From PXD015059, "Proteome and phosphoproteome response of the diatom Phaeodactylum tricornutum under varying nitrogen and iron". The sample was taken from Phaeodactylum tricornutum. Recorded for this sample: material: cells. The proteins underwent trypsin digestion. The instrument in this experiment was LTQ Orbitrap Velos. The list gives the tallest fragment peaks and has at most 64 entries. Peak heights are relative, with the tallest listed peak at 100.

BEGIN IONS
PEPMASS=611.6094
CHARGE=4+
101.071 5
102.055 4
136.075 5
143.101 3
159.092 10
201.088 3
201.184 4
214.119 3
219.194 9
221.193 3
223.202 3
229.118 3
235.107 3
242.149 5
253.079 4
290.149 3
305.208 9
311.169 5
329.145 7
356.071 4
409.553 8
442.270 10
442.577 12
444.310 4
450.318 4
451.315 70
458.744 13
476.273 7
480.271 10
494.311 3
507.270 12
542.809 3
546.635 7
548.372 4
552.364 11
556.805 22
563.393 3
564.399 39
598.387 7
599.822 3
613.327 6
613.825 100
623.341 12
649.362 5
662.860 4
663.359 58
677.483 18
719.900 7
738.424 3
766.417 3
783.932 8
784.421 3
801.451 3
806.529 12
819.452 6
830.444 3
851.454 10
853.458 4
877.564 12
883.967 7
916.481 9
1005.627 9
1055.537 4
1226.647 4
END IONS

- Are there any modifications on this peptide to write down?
  Yes, it is modified: an iTRAQ 8-plex tag on the N-terminus and an iTRAQ 8-plex tag on K16.

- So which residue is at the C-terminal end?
  Lysine (K).

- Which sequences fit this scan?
  - (itraq8)-HPYVDPVNVIQAELLK(itraq8) [0.99]

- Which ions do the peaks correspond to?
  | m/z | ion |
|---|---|
| 101.071 | Q immonium |
| 102.055 | E immonium |
| 136.075 | Y immonium |
| 201.088 | internal AE |
| 214.119 | internal VN |
| 242.149 | internal IQ |
| 311.169 | internal PVN |
| 329.145 | internal QAE |
| 442.270 | b1 |
| 451.315 | y1 |
| 458.744 | b5++ |
| 494.311 | y6-H2O++ |
| 507.270 | b6++ |
| 556.805 | b7++ |
| 564.399 | y2 |
| 613.825 | b8++ |
| 663.359 | b9++ |
| 677.483 | y3 |
| 719.900 | b10++ |
| 783.932 | b11++ |
| 801.451 | b4 |
| 806.529 | y4 |
| 819.452 | b12++ |
| 877.564 | y5 |
| 883.967 | b13++ |
| 916.481 | b5 |
| 1005.627 | y6 |
| 1226.647 | b8 |